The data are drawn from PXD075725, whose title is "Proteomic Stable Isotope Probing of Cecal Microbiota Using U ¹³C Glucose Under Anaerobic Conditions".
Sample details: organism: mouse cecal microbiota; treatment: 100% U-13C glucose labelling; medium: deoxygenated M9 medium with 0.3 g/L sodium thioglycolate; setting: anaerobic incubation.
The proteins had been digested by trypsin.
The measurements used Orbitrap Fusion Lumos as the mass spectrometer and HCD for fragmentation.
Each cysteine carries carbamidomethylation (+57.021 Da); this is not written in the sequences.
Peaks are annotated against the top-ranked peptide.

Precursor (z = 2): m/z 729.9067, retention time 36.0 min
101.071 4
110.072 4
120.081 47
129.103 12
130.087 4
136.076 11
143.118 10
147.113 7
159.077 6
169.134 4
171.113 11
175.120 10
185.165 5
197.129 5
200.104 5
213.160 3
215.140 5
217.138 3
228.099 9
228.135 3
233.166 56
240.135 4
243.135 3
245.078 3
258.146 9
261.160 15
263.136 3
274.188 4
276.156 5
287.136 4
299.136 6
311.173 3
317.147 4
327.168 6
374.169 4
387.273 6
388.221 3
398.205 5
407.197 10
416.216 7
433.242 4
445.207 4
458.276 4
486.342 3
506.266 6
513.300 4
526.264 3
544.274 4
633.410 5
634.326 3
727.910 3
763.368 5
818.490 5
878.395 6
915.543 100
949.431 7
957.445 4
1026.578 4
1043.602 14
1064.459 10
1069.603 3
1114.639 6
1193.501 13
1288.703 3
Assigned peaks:
175.120	y1
274.188	y2
387.273	y3
486.342	y4
633.410	y5
818.490	y7
915.543	y8
458.276	y8 2+
1043.602	y9
1114.639	y10
1288.703	y12
171.113	b2
258.146	b3
416.216	b5
544.274	b6
1026.578	y9-NH3
240.135	b3-H2O
327.168	b4-H2O
398.205	b5-H2O
526.264	b6-H2O
143.118	a2
388.221	a5
159.077	int. AS
185.165	int. VI-CO
200.104	int. AQ
213.160	int. VI
287.136	int. SAQ
317.147	int. ASSA
374.169	int. SSAQ
101.071	immonium Q
120.081	immonium F
First choice: VASSAQPGQFVIVR
Conf.: near certain
Mods: none | Precursor error: -0.1 ppm | Matched intensity: 56% | Cleavages seen: 11 of 13 | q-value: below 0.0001 | Observed mass: 1457.799 Da | Order not fixed by the main ion series: V1-A2, G8-Q9